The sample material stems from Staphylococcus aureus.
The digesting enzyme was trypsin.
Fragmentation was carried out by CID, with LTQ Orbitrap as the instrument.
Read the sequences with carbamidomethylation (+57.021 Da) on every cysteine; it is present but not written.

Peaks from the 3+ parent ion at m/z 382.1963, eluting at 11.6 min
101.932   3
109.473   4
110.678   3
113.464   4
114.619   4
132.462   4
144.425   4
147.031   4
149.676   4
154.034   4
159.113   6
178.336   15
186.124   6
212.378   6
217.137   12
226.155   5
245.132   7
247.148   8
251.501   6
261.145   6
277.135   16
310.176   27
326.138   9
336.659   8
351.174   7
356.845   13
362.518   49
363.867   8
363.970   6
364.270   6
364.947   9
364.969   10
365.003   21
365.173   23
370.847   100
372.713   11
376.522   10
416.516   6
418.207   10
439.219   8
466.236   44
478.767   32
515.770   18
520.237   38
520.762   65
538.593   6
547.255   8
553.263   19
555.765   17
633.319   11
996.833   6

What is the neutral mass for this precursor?
1143.567 Da; that is (m/z − 1.00728) times 3.

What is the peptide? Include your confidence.
1. NVHVAANEYK (high, 99%)

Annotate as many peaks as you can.
y2+ 310.176, y3+ 439.219, y4+ 553.263, y4++ 277.135, y8++ 466.236, y9++ 515.770, b3+ 351.174, b5++ 261.145, b8++ 418.207, a2+ 186.124, p-NH3+++ 376.522

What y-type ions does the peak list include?
y2, y3, y4, y8 and y9.

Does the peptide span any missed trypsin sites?
Zero missed sites.

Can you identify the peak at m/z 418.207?
The peak at m/z 418.207 belongs to b8++, i.e. the first 8 residues (NVHVAANE), charge 2+.

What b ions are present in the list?
b3, b5 and b8.